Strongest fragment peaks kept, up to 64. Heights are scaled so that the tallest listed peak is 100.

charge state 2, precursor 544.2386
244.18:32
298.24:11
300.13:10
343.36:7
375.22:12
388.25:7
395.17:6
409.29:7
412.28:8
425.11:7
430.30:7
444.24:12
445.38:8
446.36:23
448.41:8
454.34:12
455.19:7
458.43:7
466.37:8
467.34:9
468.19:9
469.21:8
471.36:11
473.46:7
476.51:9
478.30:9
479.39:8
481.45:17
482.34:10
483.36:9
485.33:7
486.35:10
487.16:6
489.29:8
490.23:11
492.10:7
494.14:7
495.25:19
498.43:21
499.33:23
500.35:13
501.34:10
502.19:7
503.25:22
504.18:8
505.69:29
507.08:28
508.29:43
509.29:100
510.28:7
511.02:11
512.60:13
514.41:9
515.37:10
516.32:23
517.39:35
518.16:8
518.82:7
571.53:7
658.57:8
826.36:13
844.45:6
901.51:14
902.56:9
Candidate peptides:
- GEY[Phospho]DVTVPK (90%)
Mods: phosphorylation on Y3
Error: -0.7 ppm
Intensity explained: 13%
Bonds covered: 5 of 8
Protein match: Neuroblast differentiation-associated protein AHNAK (AHNAK, Q09666)
Precursor neutral mass: 1086.463 Da
Order not fixed by the main ion series: G1-E2, D4-V5, P8-K9
Ions assigned: y2 244.18, y3 343.36, b3-H2O 412.28, b3 430.30, y4 444.24, y6 658.57, b7-H2O 826.36, b7 844.45, y7 901.51, y7 13C 902.56

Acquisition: The origin of the sample is Homo sapiens. Digest: trypsin. Measured on LTQ Orbitrap Velos (CID). Fragment tolerance: 0.5 m/z.